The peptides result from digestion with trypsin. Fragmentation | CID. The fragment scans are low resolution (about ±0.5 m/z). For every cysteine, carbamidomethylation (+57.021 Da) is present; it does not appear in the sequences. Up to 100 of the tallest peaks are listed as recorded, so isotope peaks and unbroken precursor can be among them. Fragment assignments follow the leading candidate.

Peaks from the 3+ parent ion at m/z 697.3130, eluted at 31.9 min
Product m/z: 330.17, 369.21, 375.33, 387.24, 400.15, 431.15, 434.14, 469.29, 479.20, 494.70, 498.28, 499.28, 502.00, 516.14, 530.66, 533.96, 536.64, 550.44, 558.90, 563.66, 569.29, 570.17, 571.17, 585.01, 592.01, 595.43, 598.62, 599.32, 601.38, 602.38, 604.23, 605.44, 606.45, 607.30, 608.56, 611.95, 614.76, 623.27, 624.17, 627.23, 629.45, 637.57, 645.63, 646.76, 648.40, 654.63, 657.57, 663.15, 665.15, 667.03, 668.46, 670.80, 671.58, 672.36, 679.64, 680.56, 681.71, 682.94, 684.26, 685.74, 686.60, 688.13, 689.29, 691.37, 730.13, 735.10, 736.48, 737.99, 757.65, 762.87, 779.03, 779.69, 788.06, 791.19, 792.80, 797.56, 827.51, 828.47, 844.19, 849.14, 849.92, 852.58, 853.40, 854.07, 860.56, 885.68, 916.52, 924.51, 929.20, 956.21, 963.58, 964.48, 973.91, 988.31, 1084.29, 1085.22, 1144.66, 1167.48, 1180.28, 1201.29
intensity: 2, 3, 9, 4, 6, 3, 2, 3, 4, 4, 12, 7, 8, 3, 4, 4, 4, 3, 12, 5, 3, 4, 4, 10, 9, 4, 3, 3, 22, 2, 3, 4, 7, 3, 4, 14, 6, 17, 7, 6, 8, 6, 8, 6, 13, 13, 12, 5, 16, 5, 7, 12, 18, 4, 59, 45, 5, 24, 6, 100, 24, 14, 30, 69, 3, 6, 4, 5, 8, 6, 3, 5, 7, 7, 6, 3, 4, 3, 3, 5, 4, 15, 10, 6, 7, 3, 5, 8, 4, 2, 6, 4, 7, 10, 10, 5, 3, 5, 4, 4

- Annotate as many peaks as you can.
  * 691.37 = prec-H2O³⁺
* 601.38 = y5
* 623.27 = y10²⁺
* 852.58 = y14²⁺
* 688.13 = y11²⁺
* 654.63 = y16³⁺
* 498.28 = b4-H2O
* 558.90 = y9²⁺
* 988.31 = y8
* 375.33 = y3
* 387.24 = b3
* 602.38 = y5 isotope

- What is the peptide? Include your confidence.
  EEKEEAEEKEEEPEVEK [99%]

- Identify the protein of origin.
  Neurofilament medium polypeptide (Nefm, P12839, Rattus norvegicus), residues 486 to 502.

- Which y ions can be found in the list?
  y3, y5, y8, y9, y10, y11, y14 and y16.

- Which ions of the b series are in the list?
  b3.